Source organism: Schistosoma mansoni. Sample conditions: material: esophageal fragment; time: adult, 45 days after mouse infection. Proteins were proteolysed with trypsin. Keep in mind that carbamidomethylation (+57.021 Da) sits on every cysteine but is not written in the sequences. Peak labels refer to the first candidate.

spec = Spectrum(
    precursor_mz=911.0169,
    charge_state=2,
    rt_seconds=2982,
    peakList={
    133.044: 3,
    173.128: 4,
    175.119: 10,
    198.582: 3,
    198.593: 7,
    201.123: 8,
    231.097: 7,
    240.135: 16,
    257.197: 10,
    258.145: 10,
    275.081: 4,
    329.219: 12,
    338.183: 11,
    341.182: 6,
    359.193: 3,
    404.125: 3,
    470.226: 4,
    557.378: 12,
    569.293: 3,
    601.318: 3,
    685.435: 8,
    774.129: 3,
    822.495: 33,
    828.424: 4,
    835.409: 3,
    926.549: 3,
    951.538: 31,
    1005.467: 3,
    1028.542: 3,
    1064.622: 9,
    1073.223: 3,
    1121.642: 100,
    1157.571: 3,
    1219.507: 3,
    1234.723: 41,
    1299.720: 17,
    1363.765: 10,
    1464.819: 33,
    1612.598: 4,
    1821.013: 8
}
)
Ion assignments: 173.128 a2+, 175.119 y1+, 201.123 b2+, 231.097 internal-TE, 240.135 b3-H2O+, 258.145 b3+, 359.193 internal-TGVT, 557.378 y5+, 569.293 b6-H2O+, 685.435 y6+, 822.495 y7+, 951.538 y8+, 1064.622 y9+, 1121.642 y10+, 1234.723 y11+, 1363.765 y12+, 1464.819 y13+, 1821.013 precursor+
Candidate peptides:
* VTGVTEIGIEHQGLVIR (almost certain)
Formula: C80H137N23O25
Calculated monoisotopic mass: 1820.0156 Da
Precursor mass error: +2.0 ppm
Bond coverage: 12 of 16
Precursor neutral mass: 1820.019 Da
Stretches of unproven order: V1-T2, G13-I16